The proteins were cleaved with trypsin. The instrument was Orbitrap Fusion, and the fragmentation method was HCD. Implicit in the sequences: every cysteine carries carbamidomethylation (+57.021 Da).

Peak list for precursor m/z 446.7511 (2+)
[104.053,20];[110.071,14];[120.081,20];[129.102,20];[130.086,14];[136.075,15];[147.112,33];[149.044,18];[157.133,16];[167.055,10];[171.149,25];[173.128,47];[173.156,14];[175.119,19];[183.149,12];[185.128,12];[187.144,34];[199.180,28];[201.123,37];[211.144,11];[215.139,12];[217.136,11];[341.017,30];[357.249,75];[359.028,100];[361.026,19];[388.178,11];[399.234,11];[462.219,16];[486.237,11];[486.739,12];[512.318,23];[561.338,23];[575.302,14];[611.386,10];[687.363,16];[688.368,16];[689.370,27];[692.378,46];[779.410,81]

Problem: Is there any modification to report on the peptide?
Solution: No, there is none to report.

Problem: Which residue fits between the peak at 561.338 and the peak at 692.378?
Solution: With a residue mass of 131.040, methionine (M) matches the gap of 131.040.

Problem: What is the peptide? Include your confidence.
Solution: ISMGFPIK [confident]

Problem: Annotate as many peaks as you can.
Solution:
104.053,immonium M
120.081,immonium F
129.102,y1-18
130.086,y1-17
147.112,y1
173.128,a2
183.149,PI-28 internal
201.123,b2
211.144,PI internal
357.249,y3
561.338,y5
692.378,y6
779.410,y7

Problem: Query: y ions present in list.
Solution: y1, y3, y5, y6 and y7.

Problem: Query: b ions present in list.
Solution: b2.